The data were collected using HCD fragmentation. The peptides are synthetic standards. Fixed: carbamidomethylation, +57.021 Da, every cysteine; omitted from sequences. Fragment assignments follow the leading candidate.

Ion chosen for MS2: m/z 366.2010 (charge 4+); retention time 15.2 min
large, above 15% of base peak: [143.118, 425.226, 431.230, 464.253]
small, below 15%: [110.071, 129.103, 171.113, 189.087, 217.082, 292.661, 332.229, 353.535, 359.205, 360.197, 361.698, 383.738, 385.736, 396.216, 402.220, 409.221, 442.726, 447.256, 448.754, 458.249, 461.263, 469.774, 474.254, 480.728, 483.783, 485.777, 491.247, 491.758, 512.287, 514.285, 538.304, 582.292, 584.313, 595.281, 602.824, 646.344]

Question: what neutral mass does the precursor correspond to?
The value is 1460.775 Da, the product of (m/z − 1.00728) and 4.

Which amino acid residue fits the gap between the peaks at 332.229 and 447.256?
The step is 115.027; aspartate (D) has residue mass 115.027 and matches it.

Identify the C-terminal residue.
It is lysine (K).

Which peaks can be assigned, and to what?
{"y3 +KGK": 332.229, "y4 +D": 447.256, "y5 +H": 584.313, "y5(2+)": 292.661, "y8(2+) +QLL": 469.774, "y9(2+) +H": 538.304, "y9(3+)": 359.205, "y10(2+) +E": 602.824, "y10(3+)": 402.220, "y11(2+) +S": 646.344, "y11(3+)": 431.230, "y12(3+) +V": 464.253, "b2 +AV": 171.113, "y1-H2O": 129.103, "y8-NH3(2+)": 461.263, "a2": 143.118, "p-H2O(4+)": 361.698, "int. SE-CO": 189.087, "int. SE": 217.082, "imm. H": 110.071}

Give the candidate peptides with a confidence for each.
AVSEHQLLHDKGK (almost certain)